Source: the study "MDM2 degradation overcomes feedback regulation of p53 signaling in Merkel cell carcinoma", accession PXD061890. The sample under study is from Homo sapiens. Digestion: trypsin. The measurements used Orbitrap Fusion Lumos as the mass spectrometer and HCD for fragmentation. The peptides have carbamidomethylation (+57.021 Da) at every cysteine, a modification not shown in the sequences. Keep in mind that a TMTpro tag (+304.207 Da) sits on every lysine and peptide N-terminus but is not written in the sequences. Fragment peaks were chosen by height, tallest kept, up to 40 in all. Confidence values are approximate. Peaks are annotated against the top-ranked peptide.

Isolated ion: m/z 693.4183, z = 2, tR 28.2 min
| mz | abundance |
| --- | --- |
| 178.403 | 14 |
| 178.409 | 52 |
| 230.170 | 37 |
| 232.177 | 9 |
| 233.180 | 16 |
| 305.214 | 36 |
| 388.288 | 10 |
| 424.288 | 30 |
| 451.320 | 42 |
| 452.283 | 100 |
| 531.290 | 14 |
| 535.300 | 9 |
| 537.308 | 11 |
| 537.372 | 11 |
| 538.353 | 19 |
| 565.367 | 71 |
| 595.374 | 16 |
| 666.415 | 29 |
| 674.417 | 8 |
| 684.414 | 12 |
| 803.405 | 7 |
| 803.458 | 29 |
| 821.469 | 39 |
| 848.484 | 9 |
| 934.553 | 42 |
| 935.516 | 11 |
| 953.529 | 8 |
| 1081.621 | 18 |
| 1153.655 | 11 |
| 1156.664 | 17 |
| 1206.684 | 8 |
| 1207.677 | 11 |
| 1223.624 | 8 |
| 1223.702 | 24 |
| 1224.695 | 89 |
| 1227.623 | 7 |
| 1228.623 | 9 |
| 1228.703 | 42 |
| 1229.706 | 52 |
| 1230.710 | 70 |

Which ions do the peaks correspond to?
451.32 = y1; 538.35 = y2; 595.37 = y3; 821.47 = y5; 934.55 = y6; 452.28 = b1; 565.37 = b2; 848.48 = b5; 935.52 = b6; 674.42 = y4-H2O; 803.46 = y5-H2O; 424.29 = a1; 537.37 = a2; 666.42 = a3; 684.41 = p-H2O++; 305.21 = whole tag

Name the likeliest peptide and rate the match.
FLEPGSK
Conf.: high

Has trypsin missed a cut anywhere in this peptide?
None.

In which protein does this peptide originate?
Glutathione S-transferase A4 (GSTA4, O15217), residues 197 to 203.

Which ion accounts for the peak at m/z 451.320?
At m/z 451.320: y1, corresponding to the last residue (K), charge 1+.

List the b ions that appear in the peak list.
b1, b2, b5 and b6.